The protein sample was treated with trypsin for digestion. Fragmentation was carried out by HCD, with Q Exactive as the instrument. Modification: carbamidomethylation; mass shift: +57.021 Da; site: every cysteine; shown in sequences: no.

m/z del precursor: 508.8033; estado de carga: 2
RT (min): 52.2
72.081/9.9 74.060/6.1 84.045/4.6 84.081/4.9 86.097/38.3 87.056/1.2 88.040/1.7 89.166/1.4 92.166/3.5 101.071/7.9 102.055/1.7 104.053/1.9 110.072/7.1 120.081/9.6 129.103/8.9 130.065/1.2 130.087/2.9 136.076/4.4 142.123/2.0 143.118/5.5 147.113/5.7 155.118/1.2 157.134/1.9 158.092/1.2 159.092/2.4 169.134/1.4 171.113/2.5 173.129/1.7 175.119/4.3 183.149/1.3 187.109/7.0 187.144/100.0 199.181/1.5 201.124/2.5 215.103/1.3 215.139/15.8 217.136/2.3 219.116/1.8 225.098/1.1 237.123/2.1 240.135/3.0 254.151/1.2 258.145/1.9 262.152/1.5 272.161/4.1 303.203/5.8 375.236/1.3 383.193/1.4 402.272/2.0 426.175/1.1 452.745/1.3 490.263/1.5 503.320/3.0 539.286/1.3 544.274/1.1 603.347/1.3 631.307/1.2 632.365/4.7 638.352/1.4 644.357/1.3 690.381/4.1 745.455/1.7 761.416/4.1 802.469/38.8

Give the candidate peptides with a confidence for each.
TIGLETVGVK
Estimated confidence: 99%

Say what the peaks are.
147.113	y1
303.203	y3
402.272	y4
503.320	y5
632.365	y6
802.469	y8
215.139	b2
272.161	b3
129.103	y1-H2O
130.087	y1-NH3
254.151	b3-H2O
74.060	a1
187.144	a2
143.118	int IG-CO
171.113	int IG
173.129	int TV-CO
201.124	int TV
240.135	int TVG-H2O
258.145	int TVG
72.081	immonium V
84.045	immonium E-H2O
84.081	immonium K-NH3
86.097	immonium L/I
102.055	immonium E

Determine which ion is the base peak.
The ion a2 gives the peak at m/z 187.144; it corresponds to the first 2 residues (TI), charge 1+, minus CO.

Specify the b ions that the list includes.
b2 and b3.

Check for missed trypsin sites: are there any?
There are none.

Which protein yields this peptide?
Thioredoxin reductase 1, cytoplasmic (Txnrd1, Q9JMH6), residues 413 to 422.